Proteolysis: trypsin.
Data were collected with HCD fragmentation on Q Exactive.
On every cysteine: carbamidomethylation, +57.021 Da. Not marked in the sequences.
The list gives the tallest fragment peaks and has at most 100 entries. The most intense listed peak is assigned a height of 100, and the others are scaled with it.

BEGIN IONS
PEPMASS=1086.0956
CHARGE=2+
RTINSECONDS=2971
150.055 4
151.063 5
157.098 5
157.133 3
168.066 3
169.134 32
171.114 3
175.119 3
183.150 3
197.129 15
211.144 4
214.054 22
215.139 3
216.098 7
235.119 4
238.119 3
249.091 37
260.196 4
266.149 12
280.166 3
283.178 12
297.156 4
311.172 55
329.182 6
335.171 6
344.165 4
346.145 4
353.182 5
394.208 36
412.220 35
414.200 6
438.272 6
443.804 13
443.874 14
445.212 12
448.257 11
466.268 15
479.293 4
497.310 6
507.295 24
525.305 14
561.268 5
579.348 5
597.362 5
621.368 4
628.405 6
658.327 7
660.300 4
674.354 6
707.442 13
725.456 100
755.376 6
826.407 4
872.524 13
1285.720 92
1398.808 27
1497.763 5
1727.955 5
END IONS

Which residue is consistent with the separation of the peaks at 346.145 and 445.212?
The spacing of 99.067 matches valine (V), whose residue mass is 99.068.

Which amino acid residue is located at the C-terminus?
Lysine, K.

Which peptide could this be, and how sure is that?
1. TM(ox)PVNTIIPTSQFPPASILK, 99%

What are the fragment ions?
* 260.196 = y2
* 628.405 = y6
* 725.456 = y7
* 872.524 = y8
* 1285.720 = y12
* 1398.808 = y13
* 249.091 = b2
* 346.145 = b3
* 445.212 = b4
* 660.300 = b6
* 707.442 = y7-H2O
* 755.376 = b7-H2O
* 169.134 = PV-CO internal
* 183.150 = IP-CO internal
* 197.129 = PV internal
* 211.144 = IP internal
* 215.139 = TI internal
* 216.098 = NT internal
* 266.149 = PPA internal
* 311.172 = PVN internal
* 329.182 = NTI internal
* 344.165 = M(ox)PV internal
* 353.182 = PPAS internal
* 412.220 = PVNT internal
* 414.200 = PTSQ internal
* 466.268 = PPASI internal
* 525.305 = PVNTI internal
* 561.268 = PTSQF internal
* 579.348 = PPASIL internal

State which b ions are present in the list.
b2, b3, b4 and b6.

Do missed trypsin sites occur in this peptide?
None.

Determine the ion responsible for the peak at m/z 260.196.
m/z 260.196 represents y2, namely the last 2 residues (LK), charge 1+.

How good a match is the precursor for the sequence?
The calculated value is m/z 1086.0927, and the resulting error is +2.7 ppm.